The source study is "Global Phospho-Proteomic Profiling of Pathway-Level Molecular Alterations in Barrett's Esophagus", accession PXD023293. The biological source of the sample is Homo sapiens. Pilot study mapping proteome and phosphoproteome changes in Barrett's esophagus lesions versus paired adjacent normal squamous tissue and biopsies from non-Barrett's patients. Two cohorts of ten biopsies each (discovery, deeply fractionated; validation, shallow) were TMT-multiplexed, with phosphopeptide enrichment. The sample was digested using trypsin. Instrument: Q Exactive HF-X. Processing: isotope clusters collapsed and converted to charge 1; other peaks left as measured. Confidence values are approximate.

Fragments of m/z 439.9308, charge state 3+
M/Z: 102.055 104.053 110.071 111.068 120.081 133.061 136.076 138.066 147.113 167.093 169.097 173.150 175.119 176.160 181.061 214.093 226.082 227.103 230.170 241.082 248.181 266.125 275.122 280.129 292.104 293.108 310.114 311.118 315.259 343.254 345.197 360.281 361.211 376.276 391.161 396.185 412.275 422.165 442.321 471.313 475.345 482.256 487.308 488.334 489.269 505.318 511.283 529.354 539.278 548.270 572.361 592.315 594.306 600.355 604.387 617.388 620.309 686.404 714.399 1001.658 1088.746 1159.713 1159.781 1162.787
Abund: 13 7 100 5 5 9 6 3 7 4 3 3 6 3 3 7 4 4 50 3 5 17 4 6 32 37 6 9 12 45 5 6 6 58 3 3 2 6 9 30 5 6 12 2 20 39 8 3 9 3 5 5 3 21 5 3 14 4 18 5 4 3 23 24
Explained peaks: 376.276 is y1 | 505.318 is y2 | 604.387 is y3 | 343.254 is b1 | 471.313 is b2 | 600.355 is b3 | 714.399 is b4 | 487.308 is y2-H2O | 315.259 is a1 | 572.361 is a3 | 686.404 is a4 | 102.055 is imm(E) | 230.170 is intact tag
Hits:
1) (tmt)-LQENVEK(tmt) (prob. 0.80)
2) (tmt)-IQENVEK(tmt) (prob. 0.20)
Mass alone cannot separate the I and L versions.
Neutral mass: 1316.771 Da